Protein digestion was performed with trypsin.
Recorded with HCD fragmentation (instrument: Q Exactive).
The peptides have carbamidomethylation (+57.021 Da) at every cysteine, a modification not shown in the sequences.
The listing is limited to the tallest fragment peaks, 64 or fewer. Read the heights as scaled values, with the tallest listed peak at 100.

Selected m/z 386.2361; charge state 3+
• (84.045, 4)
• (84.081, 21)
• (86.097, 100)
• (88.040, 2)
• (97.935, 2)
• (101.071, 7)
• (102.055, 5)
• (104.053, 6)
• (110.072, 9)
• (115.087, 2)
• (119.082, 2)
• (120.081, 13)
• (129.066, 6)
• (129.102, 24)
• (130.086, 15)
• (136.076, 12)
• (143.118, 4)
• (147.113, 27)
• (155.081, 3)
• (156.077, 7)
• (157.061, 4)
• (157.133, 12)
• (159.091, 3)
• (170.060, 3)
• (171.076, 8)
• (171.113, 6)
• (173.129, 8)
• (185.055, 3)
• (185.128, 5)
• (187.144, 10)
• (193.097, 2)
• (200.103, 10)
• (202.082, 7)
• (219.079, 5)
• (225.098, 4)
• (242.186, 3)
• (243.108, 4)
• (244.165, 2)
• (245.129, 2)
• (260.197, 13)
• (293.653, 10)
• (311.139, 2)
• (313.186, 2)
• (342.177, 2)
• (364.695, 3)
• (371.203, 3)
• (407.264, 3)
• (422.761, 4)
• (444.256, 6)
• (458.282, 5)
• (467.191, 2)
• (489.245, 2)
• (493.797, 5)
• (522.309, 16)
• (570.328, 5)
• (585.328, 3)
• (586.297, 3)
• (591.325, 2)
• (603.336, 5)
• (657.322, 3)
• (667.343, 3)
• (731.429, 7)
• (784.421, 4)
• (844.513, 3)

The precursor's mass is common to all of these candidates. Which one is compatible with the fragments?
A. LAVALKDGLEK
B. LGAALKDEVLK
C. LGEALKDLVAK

The answer is B, LGAALKDEVLK.

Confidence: very high, 99%
What each peak is: {"immonium L/I": 86.10, "y1": 147.11, "y1-H2O": 129.10, "immonium K-NH3": 84.08, "y10 2+": 522.31, "y1-NH3": 130.09, "y2": 260.20, "internal AL-CO": 157.13, "internal GAA": 200.10, "y6": 731.43, "internal GA-CO": 101.07, "internal GA": 129.07, "b2": 171.11, "y8 2+": 458.28, "immonium E": 102.06, "y5": 603.34, "y9 2+": 493.80, "internal AL": 185.13, "immonium E-H2O": 84.05, "a2": 143.12, "y7 2+": 422.76, "y2-H2O": 242.19, "y5-H2O": 585.33, "y7": 844.51, "b4": 313.19, "immonium D": 88.04}